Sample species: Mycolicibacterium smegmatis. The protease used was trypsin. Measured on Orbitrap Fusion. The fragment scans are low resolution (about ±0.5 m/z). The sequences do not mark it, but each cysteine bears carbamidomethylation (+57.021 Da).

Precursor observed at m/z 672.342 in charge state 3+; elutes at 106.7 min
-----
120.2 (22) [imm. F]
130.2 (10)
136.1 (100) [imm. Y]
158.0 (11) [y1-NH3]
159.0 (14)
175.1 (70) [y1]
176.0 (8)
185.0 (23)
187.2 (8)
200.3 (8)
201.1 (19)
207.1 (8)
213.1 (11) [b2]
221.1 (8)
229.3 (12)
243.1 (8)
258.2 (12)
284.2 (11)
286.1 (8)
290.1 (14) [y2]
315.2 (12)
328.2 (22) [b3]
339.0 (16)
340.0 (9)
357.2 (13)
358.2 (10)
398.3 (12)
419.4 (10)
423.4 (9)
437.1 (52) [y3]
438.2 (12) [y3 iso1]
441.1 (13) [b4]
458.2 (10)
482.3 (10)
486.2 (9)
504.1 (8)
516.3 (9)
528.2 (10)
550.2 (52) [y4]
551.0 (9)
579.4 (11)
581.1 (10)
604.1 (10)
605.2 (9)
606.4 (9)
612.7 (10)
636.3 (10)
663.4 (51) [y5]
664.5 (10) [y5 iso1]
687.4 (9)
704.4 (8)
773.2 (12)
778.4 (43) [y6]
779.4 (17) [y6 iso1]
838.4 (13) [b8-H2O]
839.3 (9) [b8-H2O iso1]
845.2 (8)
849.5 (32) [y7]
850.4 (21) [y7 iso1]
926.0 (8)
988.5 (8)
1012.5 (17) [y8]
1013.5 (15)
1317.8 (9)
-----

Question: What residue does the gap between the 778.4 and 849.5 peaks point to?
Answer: The gap amounts to 71.1; the matching residue is alanine (A) at residue mass 71.0.

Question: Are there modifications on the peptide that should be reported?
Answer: No, none to report.

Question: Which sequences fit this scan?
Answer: IVDLQEGTFYADLIFDR, very high

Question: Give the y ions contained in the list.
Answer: y1, y2, y3, y4, y5, y6, y7 and y8.

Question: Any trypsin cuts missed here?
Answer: Missed sites: 0.

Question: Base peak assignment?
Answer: The peak at m/z 136.1 is the ion imm. Y, which here means the immonium ion of tyrosine.

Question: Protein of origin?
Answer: BFN domain-containing protein (MSMEG_3645, A0QYG0), residues 77 to 93.